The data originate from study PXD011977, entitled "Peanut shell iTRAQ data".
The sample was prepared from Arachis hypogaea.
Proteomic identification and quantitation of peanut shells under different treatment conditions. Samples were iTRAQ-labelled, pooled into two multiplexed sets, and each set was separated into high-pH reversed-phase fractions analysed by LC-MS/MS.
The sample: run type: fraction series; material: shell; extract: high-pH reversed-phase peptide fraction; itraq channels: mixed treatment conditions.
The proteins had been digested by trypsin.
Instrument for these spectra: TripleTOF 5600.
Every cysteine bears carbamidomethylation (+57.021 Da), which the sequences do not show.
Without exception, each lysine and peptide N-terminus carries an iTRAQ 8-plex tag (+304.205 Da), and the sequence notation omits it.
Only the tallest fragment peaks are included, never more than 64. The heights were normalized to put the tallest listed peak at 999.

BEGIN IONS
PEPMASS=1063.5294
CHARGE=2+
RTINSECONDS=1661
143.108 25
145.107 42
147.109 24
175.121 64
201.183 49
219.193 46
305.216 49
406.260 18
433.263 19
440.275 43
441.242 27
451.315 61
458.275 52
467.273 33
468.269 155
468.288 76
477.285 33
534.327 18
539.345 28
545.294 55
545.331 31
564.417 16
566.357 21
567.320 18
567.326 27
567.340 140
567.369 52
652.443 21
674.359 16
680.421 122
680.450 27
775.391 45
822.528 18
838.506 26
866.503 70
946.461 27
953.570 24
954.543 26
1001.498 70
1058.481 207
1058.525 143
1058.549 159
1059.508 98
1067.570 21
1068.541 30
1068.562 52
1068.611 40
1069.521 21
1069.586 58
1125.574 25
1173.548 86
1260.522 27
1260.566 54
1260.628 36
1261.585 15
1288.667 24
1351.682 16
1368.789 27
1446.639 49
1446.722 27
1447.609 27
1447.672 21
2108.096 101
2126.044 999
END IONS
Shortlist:
1. YVLWSN(deam)GPETESPSVR 0.98
Mods: deamidation on N6; Calculated mass: 2125.0635 Da; Error: -9.0 ppm; Intensity explained: 60%; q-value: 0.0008
Fragment annotation: {"y1+": 175.121, "y4+": 458.275, "y5+": 545.294, "y6+": 674.359, "y7+": 775.391, "y9+": 1001.498, "y10+": 1058.525, "y11+": 1173.548, "y12+": 1260.566, "y13+": 1446.639, "b1+": 468.269, "b2+": 567.340, "b3+": 680.421, "b4+": 866.503, "b5+": 953.570, "b6+": 1068.562, "b7+": 1125.574, "b9+": 1351.682, "y4-NH3+": 441.242, "a1+": 440.275, "a2+": 539.345, "a3+": 652.443, "a4+": 838.506, "parent+": 2126.044, "cleaved tag": 305.216, "y12+ isotope": 1261.585}